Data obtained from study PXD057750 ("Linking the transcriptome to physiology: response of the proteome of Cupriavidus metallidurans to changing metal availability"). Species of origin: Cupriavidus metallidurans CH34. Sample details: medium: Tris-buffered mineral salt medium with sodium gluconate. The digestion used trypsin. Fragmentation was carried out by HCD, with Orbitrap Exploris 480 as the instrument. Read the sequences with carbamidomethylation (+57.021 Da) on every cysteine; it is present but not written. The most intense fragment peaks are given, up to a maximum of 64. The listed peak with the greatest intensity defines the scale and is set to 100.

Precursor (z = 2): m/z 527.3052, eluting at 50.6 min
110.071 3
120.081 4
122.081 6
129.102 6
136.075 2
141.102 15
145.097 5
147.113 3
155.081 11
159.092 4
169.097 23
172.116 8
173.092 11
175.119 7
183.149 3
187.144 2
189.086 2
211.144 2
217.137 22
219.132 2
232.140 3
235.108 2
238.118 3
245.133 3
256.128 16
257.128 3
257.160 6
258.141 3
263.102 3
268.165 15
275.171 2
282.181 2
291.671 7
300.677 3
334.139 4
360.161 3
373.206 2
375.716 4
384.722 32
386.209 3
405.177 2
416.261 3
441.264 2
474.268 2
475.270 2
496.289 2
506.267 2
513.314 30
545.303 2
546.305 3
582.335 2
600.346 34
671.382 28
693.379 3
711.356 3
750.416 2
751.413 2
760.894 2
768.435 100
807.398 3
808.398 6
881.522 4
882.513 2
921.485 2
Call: ATLPASPAIGR (confidence 99%)
Elemental formula: C46H80N14O14
Precursor mass error: -1.9 ppm
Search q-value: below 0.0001
Protein: ATP phosphoribosyltransferase regulatory subunit (hisZ, Q1LLK0)
Protein positions: 229-239
Taxon: Cupriavidus metallidurans
Measured neutral mass: 1052.596 Da
Order not fixed by the main ion series: A1-T2, A8-I9
Peak labels: 768.435 y8; 600.346 y6; 384.722 y8 2+; 513.314 y5; 671.382 y7; 169.097 int. PA; 256.128 int. PAS; 141.102 int. PA-CO; 268.165 b3-H2O; 173.092 b2; 155.081 b2-H2O; 175.119 y1; 291.671 y6-H2O 2+; 257.160 y5 2+; 145.097 a2; 375.716 y8-H2O 2+; 881.522 y9; 416.261 y4; 238.118 int. PAS-H2O; 300.677 y6 2+; 183.149 int. LP-CO; 232.140 y2; 282.181 int. LPA; 751.413 y8-NH3; 496.289 y5-NH3; 441.264 y9 2+; 582.335 y6-H2O; 211.144 int. LP